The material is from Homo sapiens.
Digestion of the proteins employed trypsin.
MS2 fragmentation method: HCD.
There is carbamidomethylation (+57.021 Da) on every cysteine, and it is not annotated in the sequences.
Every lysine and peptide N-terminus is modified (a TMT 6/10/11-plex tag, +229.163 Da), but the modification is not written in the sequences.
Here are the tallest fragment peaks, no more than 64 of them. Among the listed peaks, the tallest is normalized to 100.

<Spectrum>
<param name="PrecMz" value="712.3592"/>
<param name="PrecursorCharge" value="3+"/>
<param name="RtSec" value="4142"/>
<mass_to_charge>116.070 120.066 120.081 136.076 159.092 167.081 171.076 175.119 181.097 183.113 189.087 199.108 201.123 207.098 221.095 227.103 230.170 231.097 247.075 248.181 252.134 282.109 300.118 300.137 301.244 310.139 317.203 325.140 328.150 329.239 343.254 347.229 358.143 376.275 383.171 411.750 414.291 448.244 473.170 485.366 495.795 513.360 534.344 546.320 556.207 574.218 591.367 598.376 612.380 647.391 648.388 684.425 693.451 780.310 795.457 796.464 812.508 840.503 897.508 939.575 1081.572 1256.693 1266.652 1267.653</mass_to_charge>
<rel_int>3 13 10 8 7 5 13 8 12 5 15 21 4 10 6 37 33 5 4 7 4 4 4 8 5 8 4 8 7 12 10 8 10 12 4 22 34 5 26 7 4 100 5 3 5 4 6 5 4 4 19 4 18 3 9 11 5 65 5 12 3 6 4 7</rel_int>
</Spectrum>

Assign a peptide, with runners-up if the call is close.
LAVPTEVSTEVPEMDTST (99%)

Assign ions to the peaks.
513.36: b3
840.50: b6
414.29: b2
230.17: tag ion
473.17: internal PEMD
693.45: b5-H2O
189.09: y2-H2O
120.07: y1
939.58: b7
343.25: b1
207.10: y2
358.14: internal PEM
310.14: internal PTE-H2O
485.37: a3
328.15: internal PTE
1256.69: b10
812.51: a6
574.22: internal PEMDT
780.31: y7

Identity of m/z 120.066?
Peak at m/z 120.066, assigned y1: the last residue (T), charge 1+.

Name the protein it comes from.
Zinc finger protein 593 (ZNF593, O00488), residues 117 to 134.